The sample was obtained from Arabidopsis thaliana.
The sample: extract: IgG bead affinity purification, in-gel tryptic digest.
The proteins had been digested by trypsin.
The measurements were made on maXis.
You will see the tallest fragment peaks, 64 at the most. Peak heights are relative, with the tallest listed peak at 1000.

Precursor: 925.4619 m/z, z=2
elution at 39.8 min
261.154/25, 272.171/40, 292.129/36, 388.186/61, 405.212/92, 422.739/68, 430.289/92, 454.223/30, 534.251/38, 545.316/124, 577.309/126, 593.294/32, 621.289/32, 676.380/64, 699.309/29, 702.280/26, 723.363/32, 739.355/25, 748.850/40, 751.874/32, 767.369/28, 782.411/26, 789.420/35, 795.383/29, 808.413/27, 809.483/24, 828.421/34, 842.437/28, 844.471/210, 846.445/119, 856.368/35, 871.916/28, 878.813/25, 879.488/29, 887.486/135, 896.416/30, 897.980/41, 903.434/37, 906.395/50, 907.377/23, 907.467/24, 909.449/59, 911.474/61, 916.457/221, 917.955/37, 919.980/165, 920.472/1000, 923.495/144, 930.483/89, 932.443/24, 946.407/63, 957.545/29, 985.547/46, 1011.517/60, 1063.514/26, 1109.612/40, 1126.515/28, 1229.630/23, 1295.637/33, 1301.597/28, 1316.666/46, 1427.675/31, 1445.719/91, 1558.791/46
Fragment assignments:
887.49 → y8
1229.63 → y11
1316.67 → y12
1445.72 → y13
723.36 → y13^2
1558.79 → y14
292.13 → b2
405.21 → b3
534.25 → b4
621.29 → b5
1427.68 → y13-H2O
388.19 → b3-NH3
946.41 → b8-NH3
593.29 → a5
916.46 → parent-H2O^2
Peptide candidates: {"QYIESDQVVENGEVIK": "fairly confident"}
PTMs: none
Molecular formula: C80H128N20O30
Calculated monoisotopic mass: 1848.9105 Da
Intensity explained: 22%
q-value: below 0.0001
Precursor neutral mass: 1848.909 Da
Residues the ladder does not order: Q1-Y2, D6-V8, V9-K16